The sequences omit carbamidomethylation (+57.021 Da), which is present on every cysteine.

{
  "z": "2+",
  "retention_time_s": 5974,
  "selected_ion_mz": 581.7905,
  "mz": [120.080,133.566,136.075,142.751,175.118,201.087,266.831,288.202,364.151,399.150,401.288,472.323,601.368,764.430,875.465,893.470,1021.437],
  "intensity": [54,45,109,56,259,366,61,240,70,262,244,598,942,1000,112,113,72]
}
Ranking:
#1 [Gln->pyro-Glu]-QSAEYEALIR 99%
Modifications: cyclisation to pyroglutamate on the N-terminus
Precursor mass error: -0.1 ppm
Explained intensity: 94%
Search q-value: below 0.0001
Protein's organism: Homo sapiens
Measured neutral mass: 1161.566 Da
Stretches of unproven order: Q1-A3
Explained peaks:
immonium Y: 136.075
y1: 175.118
int. AE: 201.087
y2: 288.202
int. AEY: 364.151
b4: 399.150
y3: 401.288
y4: 472.323
y5: 601.368
y6: 764.430
y7-18: 875.465
y7: 893.470

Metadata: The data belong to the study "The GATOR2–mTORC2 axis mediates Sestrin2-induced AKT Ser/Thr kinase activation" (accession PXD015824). The biological source of the sample is Homo sapiens. Digested with trypsin. Acquired on Orbitrap Fusion with HCD.